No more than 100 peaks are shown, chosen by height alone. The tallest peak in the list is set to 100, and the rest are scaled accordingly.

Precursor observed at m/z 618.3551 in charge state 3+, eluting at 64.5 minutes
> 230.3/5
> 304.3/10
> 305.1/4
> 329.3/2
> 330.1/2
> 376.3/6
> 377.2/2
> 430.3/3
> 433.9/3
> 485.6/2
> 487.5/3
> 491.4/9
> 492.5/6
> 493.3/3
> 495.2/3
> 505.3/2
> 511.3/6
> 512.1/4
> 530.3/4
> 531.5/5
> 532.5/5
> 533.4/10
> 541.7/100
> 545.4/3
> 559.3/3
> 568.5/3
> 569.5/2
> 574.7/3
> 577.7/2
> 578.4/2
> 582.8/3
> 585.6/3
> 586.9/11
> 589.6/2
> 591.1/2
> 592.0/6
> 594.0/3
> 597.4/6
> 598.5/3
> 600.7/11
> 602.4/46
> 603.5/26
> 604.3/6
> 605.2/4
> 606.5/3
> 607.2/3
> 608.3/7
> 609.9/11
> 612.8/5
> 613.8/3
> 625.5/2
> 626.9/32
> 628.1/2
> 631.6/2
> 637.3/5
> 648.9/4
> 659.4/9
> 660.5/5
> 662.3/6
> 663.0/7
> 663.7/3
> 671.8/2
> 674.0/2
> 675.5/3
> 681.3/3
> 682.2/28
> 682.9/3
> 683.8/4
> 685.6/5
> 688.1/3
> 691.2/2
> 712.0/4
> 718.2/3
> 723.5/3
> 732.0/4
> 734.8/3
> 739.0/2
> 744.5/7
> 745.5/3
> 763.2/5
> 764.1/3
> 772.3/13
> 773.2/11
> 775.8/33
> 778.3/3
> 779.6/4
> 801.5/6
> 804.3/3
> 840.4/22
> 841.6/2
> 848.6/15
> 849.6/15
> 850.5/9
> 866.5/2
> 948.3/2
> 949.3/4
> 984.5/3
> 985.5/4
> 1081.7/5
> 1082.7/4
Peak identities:
304.3  y2
530.3  y4
984.5  y6
1081.7  y7
541.7  y7++
329.3  b1
430.3  b2
602.4  b4
659.4  b5
772.3  b6
775.8  b11++
840.4  b12++
660.5  b5 isotope
1082.7  y7 isotope
Candidate peptides:
  (tmt)-VTGN(deam)GLPPK(tmt)PEER	probable, 95%
Elemental formula: C76[13C]8H139N19[15N]2O25
Precursor mass error: -1.4 ppm
Intensity explained: 37%
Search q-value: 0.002
Measured neutral mass: 1852.043 Da

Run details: The digesting enzyme was trypsin. Instrument used: Orbitrap Fusion Lumos. Fragmentation used: CID. Expect fragment mass errors of up to 0.5 m/z.